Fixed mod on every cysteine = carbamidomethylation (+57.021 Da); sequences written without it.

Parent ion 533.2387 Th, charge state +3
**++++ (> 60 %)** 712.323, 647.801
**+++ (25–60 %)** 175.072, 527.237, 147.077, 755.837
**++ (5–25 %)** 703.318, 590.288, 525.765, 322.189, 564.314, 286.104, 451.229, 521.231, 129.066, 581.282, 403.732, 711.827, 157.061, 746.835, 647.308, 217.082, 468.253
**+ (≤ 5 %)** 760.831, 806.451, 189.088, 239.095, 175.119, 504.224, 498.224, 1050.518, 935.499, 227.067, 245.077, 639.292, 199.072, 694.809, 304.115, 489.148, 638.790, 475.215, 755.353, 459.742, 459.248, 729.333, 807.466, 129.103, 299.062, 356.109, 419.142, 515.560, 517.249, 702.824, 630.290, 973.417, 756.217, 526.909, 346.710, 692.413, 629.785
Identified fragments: 175.119 -> y1 | 322.189 -> y2 | 451.229 -> y3 | 564.314 -> y4 | 692.413 -> y5 | 346.710 -> y5^2 | 806.451 -> y6 | 403.732 -> y6^2 | 935.499 -> y7 | 468.253 -> y7^2 | 1050.518 -> y8 | 525.765 -> y8^2 | 590.288 -> y9^2 | 647.801 -> y10^2 | 712.323 -> y11^2 | 475.215 -> y11^3 | 755.837 -> y12^2 | 175.072 -> b2 | 304.115 -> b3 | 419.142 -> b4 | 459.248 -> y7-H2O^2 | 459.742 -> y7-NH3^2 | 517.249 -> y8-NH3^2 | 581.282 -> y9-H2O^2 | 638.790 -> y10-H2O^2 | 639.292 -> y10-NH3^2 | 703.318 -> y11-H2O^2 | 746.835 -> y12-H2O^2 | 157.061 -> b2-H2O | 286.104 -> b3-H2O | 147.077 -> a2 | 527.237 -> prec-H2O^3 | 189.088 -> internal SE-CO | 199.072 -> internal SE-H2O | 217.082 -> internal SE | 227.067 -> internal ED-H2O | 245.077 -> internal ED | 489.148 -> internal EDEN(+0.98)
Top hit: SSEDEN(+0.98)ENKIEFR
How sure: 0.99
Chemical formula: C65H100N18O29; Monoisotopic mass: 1596.6904 Da; Error: +2.4 ppm; Explained intensity: 87%; Cleavages seen: 12 of 12; From protein: BTB/POZ domain-containing protein KCTD3 (KCTD3, Q9Y597); Precursor neutral mass: 1596.694 Da

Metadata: The analysed material came from Homo sapiens. The proteins underwent trypsin digestion. Spectra were acquired by HCD fragmentation.